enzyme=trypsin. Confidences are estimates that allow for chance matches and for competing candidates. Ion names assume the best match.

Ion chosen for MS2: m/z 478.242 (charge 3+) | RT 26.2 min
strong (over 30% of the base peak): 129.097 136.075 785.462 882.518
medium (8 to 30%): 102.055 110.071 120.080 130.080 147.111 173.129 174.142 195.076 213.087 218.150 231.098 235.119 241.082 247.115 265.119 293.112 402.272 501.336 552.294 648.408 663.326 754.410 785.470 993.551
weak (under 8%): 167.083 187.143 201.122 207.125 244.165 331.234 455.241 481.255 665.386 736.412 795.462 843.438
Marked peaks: 102.06: a1, 110.07: imm. H, 120.08: imm. F, 136.08: imm. Y, 147.11: y1, 201.12: y2-NH3, 207.13: internal-PH-CO, 218.15: y2, 231.10: a2, 235.12: internal-PH, 241.08: b2-H2O, 265.12: internal-EY-CO, 293.11: internal-EY, 331.23: y3, 402.27: y4, 455.24: internal-HFVA, 481.26: internal-PHFV, 501.34: y5, 552.29: internal-PHFVA, 648.41: y6, 785.47: y7, 882.52: y8, 993.55: y9-H2O
Proposed sequence: EEYEPHFVALAK - 99%
Modified residues: none
Calculated monoisotopic mass: 1431.7034 Da
Share of listed intensity explained: 64%
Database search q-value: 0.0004
Observed mass: 1431.704 Da